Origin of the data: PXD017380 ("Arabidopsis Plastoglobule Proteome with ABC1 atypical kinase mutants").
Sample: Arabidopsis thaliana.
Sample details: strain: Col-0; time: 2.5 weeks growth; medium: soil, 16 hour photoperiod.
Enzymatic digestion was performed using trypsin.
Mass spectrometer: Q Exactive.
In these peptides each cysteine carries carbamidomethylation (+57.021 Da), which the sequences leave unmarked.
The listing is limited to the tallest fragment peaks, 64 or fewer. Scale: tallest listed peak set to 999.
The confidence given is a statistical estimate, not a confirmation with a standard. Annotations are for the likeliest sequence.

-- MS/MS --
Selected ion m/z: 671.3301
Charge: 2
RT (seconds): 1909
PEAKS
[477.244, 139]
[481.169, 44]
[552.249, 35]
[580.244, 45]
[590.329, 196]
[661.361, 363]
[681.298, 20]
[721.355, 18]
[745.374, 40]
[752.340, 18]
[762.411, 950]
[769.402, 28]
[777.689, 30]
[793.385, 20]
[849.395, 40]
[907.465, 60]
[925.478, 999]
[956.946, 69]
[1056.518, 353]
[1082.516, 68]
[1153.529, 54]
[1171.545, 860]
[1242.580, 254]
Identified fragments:
477.244  y4
552.249  a5
580.244  b5
590.329  y5
661.361  y6
681.298  b6
752.340  b7
762.411  y7
907.465  y8-18
925.478  y8
1056.518  y9
1153.529  y10-18
1171.545  y10
1242.580  y11
Proposed sequence: VADMYTALQSSR
Conf.: 99%
Modifications: none; Formula: C56H92N16O20S; Calculated monoisotopic mass: 1340.6395 Da; Intensity explained: 92%; Backbone bonds with an ion: 8 of 11; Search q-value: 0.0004; Measured neutral mass: 1340.646 Da; Order taken from the database: Q9-R12